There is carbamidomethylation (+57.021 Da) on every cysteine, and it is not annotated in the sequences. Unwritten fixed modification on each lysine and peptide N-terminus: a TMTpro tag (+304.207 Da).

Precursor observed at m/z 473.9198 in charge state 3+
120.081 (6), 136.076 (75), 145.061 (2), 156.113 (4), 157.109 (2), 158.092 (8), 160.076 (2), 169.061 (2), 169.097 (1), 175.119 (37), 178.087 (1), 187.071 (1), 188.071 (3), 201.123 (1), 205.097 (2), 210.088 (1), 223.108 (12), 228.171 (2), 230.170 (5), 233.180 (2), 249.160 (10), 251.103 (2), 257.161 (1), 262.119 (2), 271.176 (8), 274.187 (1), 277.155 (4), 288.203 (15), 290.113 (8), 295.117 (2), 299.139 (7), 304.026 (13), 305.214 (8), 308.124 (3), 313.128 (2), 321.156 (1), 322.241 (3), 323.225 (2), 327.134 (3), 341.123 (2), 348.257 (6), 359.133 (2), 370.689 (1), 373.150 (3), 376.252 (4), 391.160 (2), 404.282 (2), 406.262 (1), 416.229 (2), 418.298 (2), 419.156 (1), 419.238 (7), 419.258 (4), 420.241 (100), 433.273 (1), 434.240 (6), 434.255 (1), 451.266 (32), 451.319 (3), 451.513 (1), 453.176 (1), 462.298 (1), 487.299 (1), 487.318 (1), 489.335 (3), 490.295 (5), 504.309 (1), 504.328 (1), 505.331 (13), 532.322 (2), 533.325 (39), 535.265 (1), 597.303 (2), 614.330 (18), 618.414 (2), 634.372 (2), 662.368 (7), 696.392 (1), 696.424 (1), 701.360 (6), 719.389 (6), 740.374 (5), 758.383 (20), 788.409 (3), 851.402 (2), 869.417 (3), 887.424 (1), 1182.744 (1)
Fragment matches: 175.12 y1+ +R, 288.20 y2+ +L, 451.27 y3+ +Y, 614.33 y4+ +Y, 701.36 y5+ +S, 758.38 y6+ +G, 887.42 y7+ +E, 420.24 b1+ +D, 533.33 b2+ +L, 662.37 b3+ +E, 719.39 b4+ +G, 157.11 y1-H2O+, 158.09 y1-NH3+, 271.18 y2-NH3+, 434.24 y3-NH3+, 597.30 y4-NH3+, 740.37 y6-H2O+, 370.69 y6-H2O++, 869.42 y7-H2O+, 788.41 b5-H2O+, 505.33 a2+, 634.37 a3+, 145.06 GS internal, 169.06 EG-H2O internal, 187.07 EG internal, 223.11 SY-CO internal, 249.16 YL-CO internal, 251.10 SY internal, 277.16 YL internal, 290.11 GSY-H2O internal, 299.14 YY-CO internal, 308.12 GSY internal, 327.13 YY internal, 136.08 Imm-Y, 305.21 tag ion
Interpretation: DLEGSYYLR (prob. 99%)
Calculated monoisotopic mass: 1418.7366 Da
Explained intensity: 79%
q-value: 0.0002
Source protein: Dimethylglycine dehydrogenase, mitochondrial (Dmgdh, Q63342)
Species: Rattus norvegicus
Observed mass: 1418.738 Da
Order not fixed by the main ion series: none

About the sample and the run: Material from Rattus norvegicus was analysed. Conditions of this sample: strain: Wistar (RjHan:WI), male; material: liver; fraction: 2. Enzyme: trypsin. MS2 spectra: HCD, acquired on Q Exactive HF.